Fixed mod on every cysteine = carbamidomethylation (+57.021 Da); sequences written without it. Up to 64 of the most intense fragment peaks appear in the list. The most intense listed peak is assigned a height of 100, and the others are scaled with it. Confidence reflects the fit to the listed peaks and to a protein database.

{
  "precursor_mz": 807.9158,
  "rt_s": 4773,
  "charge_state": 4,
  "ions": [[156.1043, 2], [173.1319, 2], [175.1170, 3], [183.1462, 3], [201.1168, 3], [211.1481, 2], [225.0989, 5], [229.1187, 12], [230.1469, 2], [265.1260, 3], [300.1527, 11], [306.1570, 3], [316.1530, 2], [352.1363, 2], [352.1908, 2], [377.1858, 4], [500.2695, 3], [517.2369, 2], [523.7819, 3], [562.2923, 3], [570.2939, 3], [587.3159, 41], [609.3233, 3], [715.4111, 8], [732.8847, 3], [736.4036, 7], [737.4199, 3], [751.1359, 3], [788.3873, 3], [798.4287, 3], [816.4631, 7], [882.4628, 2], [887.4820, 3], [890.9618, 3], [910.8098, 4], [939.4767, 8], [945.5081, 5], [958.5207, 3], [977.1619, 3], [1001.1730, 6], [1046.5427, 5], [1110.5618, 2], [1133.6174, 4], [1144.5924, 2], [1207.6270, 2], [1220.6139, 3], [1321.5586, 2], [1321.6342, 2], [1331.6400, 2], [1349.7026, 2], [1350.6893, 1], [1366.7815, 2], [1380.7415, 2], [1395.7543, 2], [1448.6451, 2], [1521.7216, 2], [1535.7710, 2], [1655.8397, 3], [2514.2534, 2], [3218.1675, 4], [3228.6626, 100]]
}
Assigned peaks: 175.1170 (y1+ +R), 587.3159 (y5+), 715.4111 (y6+ +K), 816.4631 (y7+ +T), 945.5081 (y8+ +E), 1046.5427 (y9+ +T), 523.7819 (y9++), 1220.6139 (y11+ +SS), 1535.7710 (y14+ +SVE), 939.4767 (y25+++), 977.1619 (y26+++ +I), 229.1187 (b2+ +DL), 300.1527 (b3+ +A), 500.2695 (b5+ +IS), 736.4036 (b7+ +HV), 890.9618 (b16++), 2514.2534 (b23+), 570.2939 (y5-NH3+), 1331.6400 (y12-H2O+), 882.4628 (b16-NH3++), 3228.6626 (precursor+), 316.1530 (internal SVE)
Call: DLAISHVYERPLEVASVESSTETKPLSDR
Chance of being right: 99%
Mods: none | Chemical formula: C139H226N38O50 | Calculated monoisotopic mass: 3227.6310 Da | Mass error: +1.0 ppm | Order not shown by the fragments: D1-L2, H6-V7, Y8-A15, V17-E18, P25-D28

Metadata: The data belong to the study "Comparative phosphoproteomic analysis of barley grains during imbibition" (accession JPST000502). The sample: organism: Hordeum vulgare; strain: Golden Promise; material: embryo; extract: phosphopeptide enrichment (HAMMOC, titania). The sample was digested using trypsin. MS instrument: TripleTOF 5600.